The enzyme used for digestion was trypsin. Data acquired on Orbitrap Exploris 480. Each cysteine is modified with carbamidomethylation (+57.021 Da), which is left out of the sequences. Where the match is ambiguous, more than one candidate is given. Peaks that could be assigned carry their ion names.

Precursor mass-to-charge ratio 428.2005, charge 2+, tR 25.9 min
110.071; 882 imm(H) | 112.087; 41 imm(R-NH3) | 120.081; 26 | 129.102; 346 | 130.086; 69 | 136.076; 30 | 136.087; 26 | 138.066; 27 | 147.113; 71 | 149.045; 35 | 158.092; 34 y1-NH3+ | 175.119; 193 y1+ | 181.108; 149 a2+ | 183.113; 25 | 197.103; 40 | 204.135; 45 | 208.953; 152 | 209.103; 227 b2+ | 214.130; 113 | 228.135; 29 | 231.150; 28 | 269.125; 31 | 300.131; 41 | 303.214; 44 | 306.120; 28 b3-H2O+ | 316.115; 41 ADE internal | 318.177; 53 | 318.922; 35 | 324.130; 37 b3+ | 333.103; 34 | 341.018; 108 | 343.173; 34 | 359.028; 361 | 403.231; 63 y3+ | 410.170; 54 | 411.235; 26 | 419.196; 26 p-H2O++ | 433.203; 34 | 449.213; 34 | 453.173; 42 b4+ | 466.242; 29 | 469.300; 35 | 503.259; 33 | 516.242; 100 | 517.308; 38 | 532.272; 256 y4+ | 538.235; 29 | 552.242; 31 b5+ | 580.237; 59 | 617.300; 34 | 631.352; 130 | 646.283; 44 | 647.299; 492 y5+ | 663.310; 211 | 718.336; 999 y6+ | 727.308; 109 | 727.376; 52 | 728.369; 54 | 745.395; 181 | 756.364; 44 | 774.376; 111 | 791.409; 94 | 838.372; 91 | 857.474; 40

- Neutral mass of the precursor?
  854.386 Da, the result of (m/z minus 1.00728) times 2.

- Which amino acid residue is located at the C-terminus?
  Arginine (R).

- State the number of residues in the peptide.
  Length: 7 residues.

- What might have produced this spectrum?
  HADEVER (0.99)
Probably mixed in: KFM[+15.9949]DNGK, 2+, precursor 428.20. Ions: y1+ = 147.11; y2+ = 204.14; y3+ = 318.18; y4+ = 433.20; b4+ = 538.24; y5+ = 580.24; y6+ = 727.31